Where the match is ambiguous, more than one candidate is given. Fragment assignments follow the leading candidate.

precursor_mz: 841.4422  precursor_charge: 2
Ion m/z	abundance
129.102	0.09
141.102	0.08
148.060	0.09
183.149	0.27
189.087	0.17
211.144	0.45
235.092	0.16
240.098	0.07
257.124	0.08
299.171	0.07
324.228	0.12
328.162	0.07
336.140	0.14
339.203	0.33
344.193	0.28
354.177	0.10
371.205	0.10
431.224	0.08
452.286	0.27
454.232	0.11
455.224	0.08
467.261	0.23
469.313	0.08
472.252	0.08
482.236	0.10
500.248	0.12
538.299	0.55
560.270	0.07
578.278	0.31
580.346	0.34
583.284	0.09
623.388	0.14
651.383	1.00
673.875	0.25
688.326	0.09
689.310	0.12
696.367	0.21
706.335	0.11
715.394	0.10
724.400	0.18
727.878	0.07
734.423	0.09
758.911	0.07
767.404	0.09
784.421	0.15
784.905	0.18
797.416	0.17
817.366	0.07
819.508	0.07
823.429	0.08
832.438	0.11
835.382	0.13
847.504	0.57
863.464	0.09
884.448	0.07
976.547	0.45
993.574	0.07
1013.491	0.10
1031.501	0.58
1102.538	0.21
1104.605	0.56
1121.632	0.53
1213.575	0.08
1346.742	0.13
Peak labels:
- 148.06: y1 +E
- 235.09: y2 +S
- 336.14: y3 +T
- 578.28: y4 +K[+114.0429]
- 706.34: y5 +Q
- 835.38: y6 +E
- 1031.50: y8 +PV
- 1102.54: y9 +A
- 784.91: y13(2+)
- 211.14: b2 +IP
- 324.23: b3 +I
- 452.29: b4 +Q
- 580.35: b5 +Q
- 651.38: b6 +A
- 847.50: b8 +PV
- 976.55: b9 +E
- 1104.61: b10 +Q
- 1346.74: b11 +K[+114.0429]
- 673.88: b11(2+)
- 724.40: b12(2+) +T
- 560.27: y4-H2O
- 688.33: y5-H2O
- 689.31: y5-NH3
- 817.37: y6-H2O
- 1013.49: y8-H2O
- 1213.58: y10-NH3
- 715.39: b12-H2O(2+)
- 758.91: b13-H2O(2+)
- 183.15: a2
- 623.39: a6
- 819.51: a8
- 832.44: p-H2O(2+)
- 189.09: int. TS
- 257.12: int. QQ
- 328.16: int. QQA
- 339.20: int. PIQ
- 344.19: int. K[+114.0429]T
- 371.21: int. QK[+114.0429]
- 431.22: int. K[+114.0429]TS
- 454.23: int. PVEQ
- 467.26: int. PIQQ
- 472.25: int. QK[+114.0429]T
- 482.24: int. EQK[+114.0429]-H2O
- 500.25: int. EQK[+114.0429]
- 538.30: int. PIQQA
- 696.37: int. PVEQK[+114.0429]
- 797.42: int. PVEQK[+114.0429]T
Sequence: IPIQQAPVEQK[+114.0429]TSE
Est. probability: 99%
Calculated mass: 1680.8683 Da | Precursor mass error: +0.9 ppm | Explained intensity: 84% | Cleavages seen: 12 of 13 | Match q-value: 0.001 | Peptide ends: one end was not made by the enzyme

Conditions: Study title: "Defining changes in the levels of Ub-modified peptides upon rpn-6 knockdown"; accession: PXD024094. The sample derives from Caenorhabditis elegans. Experimental condition: material: whole worms; genotype: wild type; time: day 5 of adulthood; extract: diGly (K-ε-GG) peptide enrichment; treatment: rpn-6 RNAi. Proteolysis was carried out with trypsin. MS instrument: Q Exactive HF | fragmentation: HCD.